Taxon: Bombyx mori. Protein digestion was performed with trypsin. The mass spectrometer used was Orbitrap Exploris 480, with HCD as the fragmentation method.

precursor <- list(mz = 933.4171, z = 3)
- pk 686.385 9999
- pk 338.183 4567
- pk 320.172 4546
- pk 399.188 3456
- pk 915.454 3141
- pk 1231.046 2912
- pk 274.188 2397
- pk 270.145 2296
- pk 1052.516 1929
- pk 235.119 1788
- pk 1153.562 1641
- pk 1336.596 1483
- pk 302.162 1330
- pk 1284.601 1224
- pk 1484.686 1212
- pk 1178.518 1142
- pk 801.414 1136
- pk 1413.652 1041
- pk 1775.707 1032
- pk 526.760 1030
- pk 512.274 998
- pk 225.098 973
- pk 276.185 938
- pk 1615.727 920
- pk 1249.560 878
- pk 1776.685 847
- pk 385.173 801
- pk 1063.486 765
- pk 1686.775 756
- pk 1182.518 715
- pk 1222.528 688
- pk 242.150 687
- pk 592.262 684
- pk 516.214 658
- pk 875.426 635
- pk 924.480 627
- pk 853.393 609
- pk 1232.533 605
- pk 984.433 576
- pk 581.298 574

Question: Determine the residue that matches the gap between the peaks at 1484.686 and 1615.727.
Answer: The gap amounts to 131.041; the matching residue is methionine (M) at residue mass 131.040.

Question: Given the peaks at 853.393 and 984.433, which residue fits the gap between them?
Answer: The spacing comes out at 131.040. That corresponds to methionine (M), residue mass 131.040.

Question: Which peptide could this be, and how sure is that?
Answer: ISHPTGEMMQAMAEMTHNDPSVEVR [0.99]

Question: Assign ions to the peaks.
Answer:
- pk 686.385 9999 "y6"
- pk 338.183 4567 "b3"
- pk 320.172 4546 "b3-H2O"
- pk 399.188 3456 "int DPSV"
- pk 915.454 3141 "y8"
- pk 1231.046 2912 "y22^2"
- pk 274.188 2397 "y2"
- pk 270.145 2296 "?"
- pk 1052.516 1929 "y9"
- pk 235.119 1788 "int HP"
- pk 1153.562 1641 "y10"
- pk 1336.596 1483 "?"
- pk 302.162 1330 "?"
- pk 1284.601 1224 "y11"
- pk 1484.686 1212 "y13"
- pk 1178.518 1142 "?"
- pk 801.414 1136 "y7"
- pk 1413.652 1041 "y12"
- pk 1775.707 1032 "?"
- pk 526.760 1030 "y9^2"
- pk 512.274 998 "int PSVEV"
- pk 225.098 973 "int SH"
- pk 276.185 938 "?"
- pk 1615.727 920 "y14"
- pk 1249.560 878 "?"
- pk 1776.685 847 "?"
- pk 385.173 801 "int PTGE"
- pk 1063.486 765 "?"
- pk 1686.775 756 "y15"
- pk 1182.518 715 "y21^2"
- pk 1222.528 688 "y22-NH3^2"
- pk 242.150 687 "?"
- pk 592.262 684 "b11^2"
- pk 516.214 658 "int PTGEM"
- pk 875.426 635 "?"
- pk 924.480 627 "?"
- pk 853.393 609 "b8"
- pk 1232.533 605 "?"
- pk 984.433 576 "b9"
- pk 581.298 574 "?"

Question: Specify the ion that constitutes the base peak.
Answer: m/z 686.385 is due to y6, that is, the last 6 residues (PSVEVR), charge 1+.